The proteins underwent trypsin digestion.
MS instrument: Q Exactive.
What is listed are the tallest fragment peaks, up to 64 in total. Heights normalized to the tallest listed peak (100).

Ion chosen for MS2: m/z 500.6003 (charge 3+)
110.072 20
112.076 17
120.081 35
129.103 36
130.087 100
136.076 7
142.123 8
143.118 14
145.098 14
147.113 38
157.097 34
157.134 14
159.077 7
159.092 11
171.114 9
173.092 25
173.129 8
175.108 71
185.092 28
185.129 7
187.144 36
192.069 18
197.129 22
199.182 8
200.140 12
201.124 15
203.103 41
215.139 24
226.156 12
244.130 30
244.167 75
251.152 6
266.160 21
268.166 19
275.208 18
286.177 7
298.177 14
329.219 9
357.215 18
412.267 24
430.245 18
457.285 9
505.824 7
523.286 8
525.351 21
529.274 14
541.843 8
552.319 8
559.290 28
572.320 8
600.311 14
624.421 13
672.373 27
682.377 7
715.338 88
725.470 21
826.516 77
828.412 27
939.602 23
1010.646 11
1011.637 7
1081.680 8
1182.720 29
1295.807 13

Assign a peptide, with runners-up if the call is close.
LRDSGADLIEWPK
ID confidence: 0.99

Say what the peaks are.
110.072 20 ?
112.076 17 ?
120.081 35 ?
129.103 36 y1-18
130.087 100 y1-17
136.076 7 ?
142.123 8 ?
143.118 14 ?
145.098 14 ?
147.113 38 y1
157.097 34 ?
157.134 14 ?
159.077 7 ?
159.092 11 imm(W)
171.114 9 ?
173.092 25 ?
173.129 8 ?
175.108 71 ?
185.092 28 ?
185.129 7 ?
187.144 36 ?
192.069 18 ?
197.129 22 ?
199.182 8 ?
200.140 12 ?
201.124 15 ?
203.103 41 ?
215.139 24 ?
226.156 12 y2-18
244.130 30 ?
244.167 75 y2
251.152 6 ?
266.160 21 ?
268.166 19 ?
275.208 18 ?
286.177 7 ?
298.177 14 ?
329.219 9 ?
357.215 18 ?
412.267 24 ?
430.245 18 y3
457.285 9 ?
505.824 7 ?
523.286 8 ?
525.351 21 ?
529.274 14 b5
541.843 8 ?
552.319 8 ?
559.290 28 y4
572.320 8 a6
600.311 14 b6
624.421 13 ?
672.373 27 y5
682.377 7 ?
715.338 88 b7
725.470 21 ?
826.516 77 ?
828.412 27 ?
939.602 23 ?
1010.646 11 ?
1011.637 7 ?
1081.680 8 ?
1182.720 29 ?
1295.807 13 ?

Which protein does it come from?
Uroporphyrinogen-III C-methyltransferase (nasF, P42437), residues 274 to 286.

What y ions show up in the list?
y1, y2, y3, y4 and y5.

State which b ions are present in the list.
b5, b6 and b7.

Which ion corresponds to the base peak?
m/z 130.087 is y1-17: the last residue (K), charge 1+ after loss of ammonia.